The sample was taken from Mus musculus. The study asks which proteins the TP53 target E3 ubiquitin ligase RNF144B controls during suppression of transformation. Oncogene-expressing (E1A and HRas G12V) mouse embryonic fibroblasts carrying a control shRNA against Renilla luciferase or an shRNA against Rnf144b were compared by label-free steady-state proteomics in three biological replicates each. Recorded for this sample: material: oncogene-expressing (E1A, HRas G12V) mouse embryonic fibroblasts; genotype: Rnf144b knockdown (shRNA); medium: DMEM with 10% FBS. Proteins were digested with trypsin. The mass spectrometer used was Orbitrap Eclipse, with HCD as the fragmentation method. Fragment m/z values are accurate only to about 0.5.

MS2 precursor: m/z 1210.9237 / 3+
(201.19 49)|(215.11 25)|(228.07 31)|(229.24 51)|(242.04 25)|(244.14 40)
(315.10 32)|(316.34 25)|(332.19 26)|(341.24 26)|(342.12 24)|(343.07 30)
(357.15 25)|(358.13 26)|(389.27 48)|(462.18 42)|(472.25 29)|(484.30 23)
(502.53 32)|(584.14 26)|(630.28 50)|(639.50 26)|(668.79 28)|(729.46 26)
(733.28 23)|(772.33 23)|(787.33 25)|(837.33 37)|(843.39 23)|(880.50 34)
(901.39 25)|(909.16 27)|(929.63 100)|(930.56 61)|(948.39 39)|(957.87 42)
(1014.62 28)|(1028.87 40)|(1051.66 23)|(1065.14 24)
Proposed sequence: DLINEAC[Carbamidomethyl]WDVSSGGVNLQSMDSSHVSLVQLTLR (prob. 0.90)
Calculated mass: 3629.7454 Da; Intensity explained: 46%; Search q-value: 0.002; Source protein: Proliferating cell nuclear antigen (Pcna, P17918); Location: 21-53; Protein's organism: Mus musculus; Observed mass: 3629.749 Da; Residues whose order the peaks leave open: D1-L2, I3-N16, S19-H24, S26-L27, T31-R33
Peak annotations: 389.27 [y3], 502.53 [y4], 630.28 [y5], 729.46 [y6], 929.63 [y8], 1028.87 [y9], 837.33 [y15^2+], 901.39 [y16^2+], 957.87 [y17^2+], 229.24 [b2], 484.30 [y4-18], 201.19 [a2], 1014.62 [y18^2+ or b19-18^2+], 930.56 [y8 M+1]